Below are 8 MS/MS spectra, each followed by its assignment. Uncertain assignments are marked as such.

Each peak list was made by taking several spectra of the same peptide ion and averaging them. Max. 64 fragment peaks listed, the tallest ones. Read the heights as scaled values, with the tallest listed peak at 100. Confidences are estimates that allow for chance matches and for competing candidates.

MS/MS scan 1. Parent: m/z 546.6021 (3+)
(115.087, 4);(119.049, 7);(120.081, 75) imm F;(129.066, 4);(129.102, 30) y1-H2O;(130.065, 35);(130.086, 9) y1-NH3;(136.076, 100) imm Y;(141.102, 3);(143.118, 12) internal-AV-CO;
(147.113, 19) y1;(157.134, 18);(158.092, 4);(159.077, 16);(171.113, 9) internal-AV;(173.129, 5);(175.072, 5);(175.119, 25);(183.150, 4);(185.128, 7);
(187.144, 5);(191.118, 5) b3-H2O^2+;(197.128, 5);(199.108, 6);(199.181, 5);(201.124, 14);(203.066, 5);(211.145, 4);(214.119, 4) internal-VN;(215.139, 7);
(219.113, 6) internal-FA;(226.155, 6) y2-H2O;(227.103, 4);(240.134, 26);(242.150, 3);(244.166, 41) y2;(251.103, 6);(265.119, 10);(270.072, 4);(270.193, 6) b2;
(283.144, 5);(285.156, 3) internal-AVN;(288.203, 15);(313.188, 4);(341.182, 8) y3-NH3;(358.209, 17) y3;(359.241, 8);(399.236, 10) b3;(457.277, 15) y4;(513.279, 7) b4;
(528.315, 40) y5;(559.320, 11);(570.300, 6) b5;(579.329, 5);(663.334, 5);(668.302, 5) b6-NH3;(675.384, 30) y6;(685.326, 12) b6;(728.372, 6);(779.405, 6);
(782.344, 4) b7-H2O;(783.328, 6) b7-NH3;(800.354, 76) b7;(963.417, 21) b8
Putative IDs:
* RLENGDDYFAVNPK [favoured]
* RLENGDN(+0.98)YFAVNPK [outside chance]

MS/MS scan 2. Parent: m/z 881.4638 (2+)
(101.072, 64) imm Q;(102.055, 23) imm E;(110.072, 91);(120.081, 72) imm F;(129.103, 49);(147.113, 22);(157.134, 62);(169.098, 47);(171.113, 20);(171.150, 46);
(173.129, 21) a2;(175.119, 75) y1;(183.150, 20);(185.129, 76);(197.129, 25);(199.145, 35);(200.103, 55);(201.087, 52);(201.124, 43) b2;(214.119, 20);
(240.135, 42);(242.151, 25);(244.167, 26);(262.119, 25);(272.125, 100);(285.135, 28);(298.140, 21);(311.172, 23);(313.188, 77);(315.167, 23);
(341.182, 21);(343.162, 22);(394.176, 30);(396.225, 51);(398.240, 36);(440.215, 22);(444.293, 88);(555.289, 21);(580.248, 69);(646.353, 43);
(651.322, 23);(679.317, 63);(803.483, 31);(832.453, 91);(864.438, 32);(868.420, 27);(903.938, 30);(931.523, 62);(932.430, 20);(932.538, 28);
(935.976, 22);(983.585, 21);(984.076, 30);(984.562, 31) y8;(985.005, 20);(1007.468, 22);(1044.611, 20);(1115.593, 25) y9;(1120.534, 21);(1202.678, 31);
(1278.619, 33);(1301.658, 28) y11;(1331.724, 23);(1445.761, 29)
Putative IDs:
* SLFLDAMEDVQPLKR [probable]
Monoisotopic mass: 1760.9131 Da; From protein: Probable DNA endonuclease SmrA (smrA, P76053); Location: 7-21

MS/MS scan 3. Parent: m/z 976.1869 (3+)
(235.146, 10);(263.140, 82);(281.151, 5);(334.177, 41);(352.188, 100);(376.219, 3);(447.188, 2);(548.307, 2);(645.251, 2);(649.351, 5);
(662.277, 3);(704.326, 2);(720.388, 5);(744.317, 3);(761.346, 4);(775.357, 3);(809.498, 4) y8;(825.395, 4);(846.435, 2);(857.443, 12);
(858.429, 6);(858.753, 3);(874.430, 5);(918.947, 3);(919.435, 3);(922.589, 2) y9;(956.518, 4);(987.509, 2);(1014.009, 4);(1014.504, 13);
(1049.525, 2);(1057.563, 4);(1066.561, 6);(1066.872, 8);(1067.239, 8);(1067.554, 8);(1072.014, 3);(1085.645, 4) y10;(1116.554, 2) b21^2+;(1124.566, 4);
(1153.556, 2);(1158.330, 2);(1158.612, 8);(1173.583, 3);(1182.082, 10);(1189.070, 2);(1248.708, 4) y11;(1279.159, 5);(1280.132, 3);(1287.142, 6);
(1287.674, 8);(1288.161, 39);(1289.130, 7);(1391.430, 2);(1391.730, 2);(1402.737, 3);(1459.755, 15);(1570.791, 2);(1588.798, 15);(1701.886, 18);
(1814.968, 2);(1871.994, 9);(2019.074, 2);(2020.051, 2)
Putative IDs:
* NLFAGDKYAGLSEQALYYIGGVIKHAK [uncertain]

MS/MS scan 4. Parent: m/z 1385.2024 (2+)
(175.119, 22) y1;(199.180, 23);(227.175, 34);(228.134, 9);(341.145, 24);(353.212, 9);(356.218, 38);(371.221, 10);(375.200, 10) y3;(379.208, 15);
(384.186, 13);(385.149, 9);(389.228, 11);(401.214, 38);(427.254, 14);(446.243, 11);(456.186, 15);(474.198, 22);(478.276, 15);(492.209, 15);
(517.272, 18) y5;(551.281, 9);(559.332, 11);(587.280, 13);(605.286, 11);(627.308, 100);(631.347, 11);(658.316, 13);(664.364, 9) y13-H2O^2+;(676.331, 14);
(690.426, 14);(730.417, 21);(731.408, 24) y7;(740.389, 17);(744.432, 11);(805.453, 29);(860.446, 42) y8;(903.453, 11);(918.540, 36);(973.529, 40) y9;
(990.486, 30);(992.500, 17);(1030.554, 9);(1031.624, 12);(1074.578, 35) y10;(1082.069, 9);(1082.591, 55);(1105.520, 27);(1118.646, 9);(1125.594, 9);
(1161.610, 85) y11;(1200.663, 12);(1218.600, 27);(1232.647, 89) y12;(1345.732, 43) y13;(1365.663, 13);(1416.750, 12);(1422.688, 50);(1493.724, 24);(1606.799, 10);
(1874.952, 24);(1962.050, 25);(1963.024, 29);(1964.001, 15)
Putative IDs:
* M(+15.99)TVQELSKEGFSALASTIETLAAAER [probable]
Monoisotopic mass: 2768.3902 Da; From protein: Histidinol dehydrogenase (hisD, P06988); Location: 390-415

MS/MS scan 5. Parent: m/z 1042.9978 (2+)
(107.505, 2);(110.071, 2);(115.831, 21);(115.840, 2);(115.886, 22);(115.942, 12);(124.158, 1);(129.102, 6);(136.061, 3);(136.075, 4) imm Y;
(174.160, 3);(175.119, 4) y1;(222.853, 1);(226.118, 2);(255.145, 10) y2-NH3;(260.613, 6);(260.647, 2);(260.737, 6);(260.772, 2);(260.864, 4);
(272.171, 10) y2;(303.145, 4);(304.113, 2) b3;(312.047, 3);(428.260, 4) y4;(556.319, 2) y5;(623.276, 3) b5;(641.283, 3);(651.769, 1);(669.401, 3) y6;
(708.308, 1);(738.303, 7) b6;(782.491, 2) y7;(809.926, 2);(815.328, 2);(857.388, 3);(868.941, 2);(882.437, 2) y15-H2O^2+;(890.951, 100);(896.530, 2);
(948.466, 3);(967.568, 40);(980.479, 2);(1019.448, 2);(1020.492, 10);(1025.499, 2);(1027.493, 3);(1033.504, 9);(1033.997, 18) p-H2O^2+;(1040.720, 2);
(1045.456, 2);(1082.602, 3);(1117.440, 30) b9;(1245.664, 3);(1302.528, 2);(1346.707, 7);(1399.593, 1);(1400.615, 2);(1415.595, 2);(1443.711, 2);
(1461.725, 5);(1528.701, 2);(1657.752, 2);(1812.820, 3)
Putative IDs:
* STDYRDTYDAS(+27.99)LLQGVPR [secure]
Monoisotopic mass: 2083.9811 Da; From protein: NADPH-dependent 7-cyano-7-deazaguanine reductase (queF, Q46920); Location: 18-35

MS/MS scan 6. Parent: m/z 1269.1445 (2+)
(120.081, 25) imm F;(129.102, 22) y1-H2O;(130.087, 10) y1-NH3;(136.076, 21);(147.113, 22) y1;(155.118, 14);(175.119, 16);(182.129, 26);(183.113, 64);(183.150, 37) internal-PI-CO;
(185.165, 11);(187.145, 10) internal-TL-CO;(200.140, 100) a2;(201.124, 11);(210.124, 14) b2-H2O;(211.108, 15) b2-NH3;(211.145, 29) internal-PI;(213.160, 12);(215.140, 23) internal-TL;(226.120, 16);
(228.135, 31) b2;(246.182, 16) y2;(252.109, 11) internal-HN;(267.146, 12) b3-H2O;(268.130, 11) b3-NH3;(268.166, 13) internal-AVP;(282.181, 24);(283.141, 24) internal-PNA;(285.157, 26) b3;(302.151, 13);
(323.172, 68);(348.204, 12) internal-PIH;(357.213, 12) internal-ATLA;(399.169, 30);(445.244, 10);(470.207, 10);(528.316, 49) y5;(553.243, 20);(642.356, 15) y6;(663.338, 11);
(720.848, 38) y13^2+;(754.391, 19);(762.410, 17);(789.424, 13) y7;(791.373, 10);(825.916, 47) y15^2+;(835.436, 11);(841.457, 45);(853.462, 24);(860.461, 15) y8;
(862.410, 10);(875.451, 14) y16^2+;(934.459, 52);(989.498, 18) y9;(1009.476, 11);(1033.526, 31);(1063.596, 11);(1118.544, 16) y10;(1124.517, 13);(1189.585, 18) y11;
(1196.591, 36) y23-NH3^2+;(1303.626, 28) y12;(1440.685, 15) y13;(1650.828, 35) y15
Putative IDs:
* QVGM(+15.99)ATLAVPIHNAEEAFNPNAVK [probable]
Monoisotopic mass: 2536.2744 Da; From protein: 3-deoxy-manno-octulosonate cytidylyltransferase (kdsB, P04951); Location: 120-143

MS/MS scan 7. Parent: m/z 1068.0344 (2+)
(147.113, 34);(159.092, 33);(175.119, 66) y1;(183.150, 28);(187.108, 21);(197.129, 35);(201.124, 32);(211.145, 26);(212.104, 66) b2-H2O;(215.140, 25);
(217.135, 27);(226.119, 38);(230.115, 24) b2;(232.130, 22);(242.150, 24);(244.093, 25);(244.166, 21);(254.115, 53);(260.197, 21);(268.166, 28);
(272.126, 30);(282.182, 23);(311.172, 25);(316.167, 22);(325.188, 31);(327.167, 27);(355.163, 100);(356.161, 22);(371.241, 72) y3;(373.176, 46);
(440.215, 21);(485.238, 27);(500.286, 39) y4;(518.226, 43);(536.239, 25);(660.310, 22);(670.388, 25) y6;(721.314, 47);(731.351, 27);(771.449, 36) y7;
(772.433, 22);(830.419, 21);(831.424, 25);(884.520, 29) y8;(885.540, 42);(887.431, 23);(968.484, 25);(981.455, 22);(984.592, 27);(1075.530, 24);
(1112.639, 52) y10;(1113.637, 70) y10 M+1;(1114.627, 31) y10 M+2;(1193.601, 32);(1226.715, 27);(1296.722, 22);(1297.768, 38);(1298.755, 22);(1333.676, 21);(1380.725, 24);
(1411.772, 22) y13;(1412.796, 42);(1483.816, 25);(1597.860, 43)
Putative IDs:
* TQTY(+44.99)NADAIEVLTGLEPVR [secure]
Monoisotopic mass: 2134.0542 Da; From protein: DNA topoisomerase 4 subunit B (parE, P20083); Location: 2-20

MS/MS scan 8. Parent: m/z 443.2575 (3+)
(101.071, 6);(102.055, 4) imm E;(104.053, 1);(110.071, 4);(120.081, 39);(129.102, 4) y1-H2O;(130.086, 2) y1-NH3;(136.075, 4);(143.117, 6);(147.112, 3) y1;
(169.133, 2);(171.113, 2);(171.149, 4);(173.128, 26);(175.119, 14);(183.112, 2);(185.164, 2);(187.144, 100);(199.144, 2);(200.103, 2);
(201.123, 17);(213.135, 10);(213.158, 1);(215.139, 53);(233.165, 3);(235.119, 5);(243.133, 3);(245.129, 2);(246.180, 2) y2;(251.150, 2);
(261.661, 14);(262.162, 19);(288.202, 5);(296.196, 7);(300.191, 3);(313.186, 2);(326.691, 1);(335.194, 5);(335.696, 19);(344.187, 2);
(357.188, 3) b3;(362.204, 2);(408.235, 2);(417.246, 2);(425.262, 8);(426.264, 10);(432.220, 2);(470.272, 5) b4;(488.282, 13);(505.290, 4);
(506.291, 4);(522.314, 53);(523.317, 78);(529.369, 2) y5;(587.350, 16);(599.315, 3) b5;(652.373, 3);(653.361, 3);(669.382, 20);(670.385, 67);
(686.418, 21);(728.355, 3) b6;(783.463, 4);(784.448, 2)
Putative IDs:
* REAIEEAGLIVK [probable]
Monoisotopic mass: 1326.7507 Da; From protein: ADP-ribose pyrophosphatase (nudF, Q93K97); Location: 111-122

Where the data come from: Sample: Escherichia coli. The fragmentation method was HCD.